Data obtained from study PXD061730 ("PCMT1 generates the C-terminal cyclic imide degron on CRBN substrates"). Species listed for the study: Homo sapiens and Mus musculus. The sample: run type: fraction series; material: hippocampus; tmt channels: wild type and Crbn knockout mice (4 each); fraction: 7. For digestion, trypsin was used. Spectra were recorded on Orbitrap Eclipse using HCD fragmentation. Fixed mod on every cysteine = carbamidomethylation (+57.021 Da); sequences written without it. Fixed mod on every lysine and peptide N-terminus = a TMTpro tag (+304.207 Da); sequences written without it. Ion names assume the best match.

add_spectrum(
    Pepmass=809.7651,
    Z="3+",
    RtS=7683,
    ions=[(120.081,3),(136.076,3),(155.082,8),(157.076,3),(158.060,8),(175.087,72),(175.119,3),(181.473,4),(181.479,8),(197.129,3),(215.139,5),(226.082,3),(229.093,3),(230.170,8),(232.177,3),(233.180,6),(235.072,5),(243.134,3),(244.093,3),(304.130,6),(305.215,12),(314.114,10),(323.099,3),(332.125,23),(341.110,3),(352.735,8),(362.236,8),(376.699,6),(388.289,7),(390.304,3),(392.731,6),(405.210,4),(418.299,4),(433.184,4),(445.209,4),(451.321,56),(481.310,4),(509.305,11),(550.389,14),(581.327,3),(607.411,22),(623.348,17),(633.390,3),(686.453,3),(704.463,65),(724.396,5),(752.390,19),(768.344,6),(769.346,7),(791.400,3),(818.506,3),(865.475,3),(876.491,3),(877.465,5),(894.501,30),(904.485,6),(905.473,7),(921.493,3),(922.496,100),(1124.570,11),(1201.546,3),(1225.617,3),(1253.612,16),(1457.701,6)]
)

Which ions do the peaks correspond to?
- y1 +K, 451.321
- y2 +V, 550.389
- y3 +G, 607.411
- y4 +P, 704.463
- y4++, 352.735
- y5 +N, 818.506
- b1 +G, 362.236
- b2 +F, 509.305
- b3 +N, 623.348
- b4 +E, 752.390
- b6 +GL, 922.496
- b7 +W(ox), 1124.570
- b8 +E, 1253.612
- y4-H2O, 686.453
- b5-H2O, 791.400
- b6-H2O, 904.485
- b6-NH3, 905.473
- a2, 481.310
- a4, 724.396
- a6, 894.501
- a8, 1225.617
- int(PG), 155.082
- int(EI-CO), 215.139
- int(NE-H2O), 226.082
- int(NN), 229.093
- int(EI), 243.134
- int(NE), 244.093
- int(W(ox)E-CO), 304.130
- int(W(ox)E-H2O), 314.114
- int(W(ox)E), 332.125
- int(LW(ox)E), 445.209
- F immonium, 120.081
- whole tag, 305.215

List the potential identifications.
1) GFNEGLW(ox)EIENNPGVK | 90%

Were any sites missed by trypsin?
There are none.

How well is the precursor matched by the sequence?
Calc. m/z 809.7648, error +0.3 ppm.

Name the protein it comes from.
Hepatoma-derived growth factor-related protein 3 (HDGFL3, Q9Y3E1, Homo sapiens), residues 80 to 95 (other genes whose proteins hold it: 1).

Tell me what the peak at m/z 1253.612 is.
The peak at m/z 1253.612 comes from b8, that is, the first 8 residues (GFNEGLWE), charge 1+.